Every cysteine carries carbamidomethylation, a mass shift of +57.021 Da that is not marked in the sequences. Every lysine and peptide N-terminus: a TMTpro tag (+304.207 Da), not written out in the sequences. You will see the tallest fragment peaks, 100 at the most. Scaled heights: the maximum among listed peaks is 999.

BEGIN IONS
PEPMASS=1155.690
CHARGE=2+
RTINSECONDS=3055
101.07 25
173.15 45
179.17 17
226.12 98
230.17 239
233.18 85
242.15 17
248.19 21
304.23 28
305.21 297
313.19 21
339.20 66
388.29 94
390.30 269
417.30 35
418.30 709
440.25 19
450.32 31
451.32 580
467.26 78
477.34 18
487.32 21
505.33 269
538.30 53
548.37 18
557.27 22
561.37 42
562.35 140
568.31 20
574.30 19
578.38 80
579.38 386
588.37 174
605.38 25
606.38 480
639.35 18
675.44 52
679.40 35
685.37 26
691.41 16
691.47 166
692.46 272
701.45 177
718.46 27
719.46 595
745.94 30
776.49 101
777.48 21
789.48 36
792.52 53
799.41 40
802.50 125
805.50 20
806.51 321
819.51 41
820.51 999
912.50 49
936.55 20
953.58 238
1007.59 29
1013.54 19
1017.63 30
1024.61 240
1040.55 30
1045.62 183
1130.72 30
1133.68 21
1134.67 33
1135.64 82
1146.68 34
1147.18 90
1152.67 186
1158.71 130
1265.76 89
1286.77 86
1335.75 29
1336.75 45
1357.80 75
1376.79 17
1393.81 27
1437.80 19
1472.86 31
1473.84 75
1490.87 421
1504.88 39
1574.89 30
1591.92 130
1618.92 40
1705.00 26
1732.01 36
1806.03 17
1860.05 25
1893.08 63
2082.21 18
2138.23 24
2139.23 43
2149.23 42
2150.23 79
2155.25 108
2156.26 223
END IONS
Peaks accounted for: 101.07: imm Q, 226.12: int(PQ), 242.15: int(QI), 305.21: whole tag, 313.19: int(IQA), 339.20: int(PQI), 390.30: a1, 418.30: b1, 440.25: int(ITPQ), 451.32: y1, 467.26: int(PQIQ), 477.34: a2, 487.32: b2-H2O, 505.33: b2, 538.30: int(PQIQA), 561.37: y2-H2O, 562.35: y2-NH3, 578.38: a3, 579.38: y2, 588.37: b3-H2O, 606.38: b3, 675.44: y3-NH3, 691.47: a4, 692.46: y3, 701.45: b4-H2O, 719.46: b4, 745.94: y10++, 789.48: y4-NH3, 792.52: a5, 802.50: b5-H2O, 806.51: y4, 820.51: b5, 936.55: y5-NH3, 953.58: y5, 1007.59: y6-NH3, 1017.63: a7, 1024.61: y6, 1045.62: b7, 1130.72: a8, 1135.64: y7-NH3, 1146.68: p-H2O++, 1147.18: p-NH3++, 1152.67: y7, 1158.71: b8, 1265.76: y8, 1286.77: b9, 1357.80: b10, 1376.79: y9-NH3, 1393.81: y9, 1473.84: y10-NH3, 1490.87: y10, 1504.88: b11, 1574.89: y11-NH3, 1591.92: y11, 1618.92: b12, 1705.00: y12, 1732.01: b13, 1806.03: y13, 1860.05: b14, 1893.08: y14
Best hit: ISTITPQIQAFNLQK
Probability correct: 99%
Modified residues: only the fixed ones; Formula: C93[13C]14H178N22[15N]4O29; Monoisotopic mass: 2309.3604 Da; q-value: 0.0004; Protein: Cell division cycle protein 27 homolog (CDC27, P30260); Location: 442-456; Residues the ladder does not order: none

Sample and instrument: The sample was taken from Homo sapiens. Sample details: material: cells; health: childhood B cell precursor acute lymphoblastic leukemia; extract: soluble protein after heat treatment; fraction: 56. The protease here was trypsin. The instrument in this experiment was Q Exactive HF; ions were fragmented by HCD.